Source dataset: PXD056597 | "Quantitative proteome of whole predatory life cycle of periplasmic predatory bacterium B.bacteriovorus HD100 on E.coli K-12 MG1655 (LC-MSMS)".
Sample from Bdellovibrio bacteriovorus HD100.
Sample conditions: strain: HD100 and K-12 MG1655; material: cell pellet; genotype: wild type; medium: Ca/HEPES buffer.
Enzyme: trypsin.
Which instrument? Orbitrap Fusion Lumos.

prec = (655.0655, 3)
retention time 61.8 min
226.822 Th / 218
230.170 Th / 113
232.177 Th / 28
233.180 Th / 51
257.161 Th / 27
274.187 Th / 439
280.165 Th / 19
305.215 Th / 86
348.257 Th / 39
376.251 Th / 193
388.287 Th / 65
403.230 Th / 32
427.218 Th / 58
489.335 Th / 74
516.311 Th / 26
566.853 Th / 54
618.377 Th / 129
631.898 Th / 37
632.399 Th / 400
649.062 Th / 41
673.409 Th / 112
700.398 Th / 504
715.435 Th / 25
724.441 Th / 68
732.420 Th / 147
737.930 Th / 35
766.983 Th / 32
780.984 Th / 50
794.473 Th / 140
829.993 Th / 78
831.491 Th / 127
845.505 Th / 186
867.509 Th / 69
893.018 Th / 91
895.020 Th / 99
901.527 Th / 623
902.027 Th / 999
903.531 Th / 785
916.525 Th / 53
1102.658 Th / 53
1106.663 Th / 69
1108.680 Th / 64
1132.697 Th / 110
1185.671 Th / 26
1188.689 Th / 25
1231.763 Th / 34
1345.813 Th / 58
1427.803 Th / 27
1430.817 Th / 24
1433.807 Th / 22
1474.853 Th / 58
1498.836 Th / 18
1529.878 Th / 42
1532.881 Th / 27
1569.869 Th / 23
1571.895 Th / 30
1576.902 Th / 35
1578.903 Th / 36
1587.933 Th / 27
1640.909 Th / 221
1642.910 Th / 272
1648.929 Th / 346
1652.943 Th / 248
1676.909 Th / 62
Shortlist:
1) (+304.21)-ALENVK(+304.21)PSIEVR, 99%
Elemental formula: C75[13C]14H153N19[15N]4O25
Share of listed intensity explained: 39%
Bond coverage: 9 of 11
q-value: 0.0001
From protein: Small ribosomal subunit protein uS7 (rpsG, Q6MJ12)
Residues: 66-77
Measured neutral mass: 1962.175 Da
Fragment annotation:
y(2)-NH3 257.161
y(2) 274.187
whole tag 305.215
a(1) 348.257
b(1) 376.251
y(3) 403.230
internal PSIE 427.218
b(2) 489.335
y(4) 516.311
y(7)++ 566.853
b(3) 618.377
b(6)++ 632.399
p-H2O+++ 649.062
y(9)++ 673.409
y(6) 700.398
b(8)-H2O++ 715.435
b(8)++ 724.441
b(4) 732.420
y(10)++ 737.930
b(9)++ 780.984
y(11)++ 794.473
b(5) 831.491
b(10)++ 845.505
y(7) 1132.697
y(8) 1231.763
y(9) 1345.813
y(10) 1474.853
y(11) 1587.933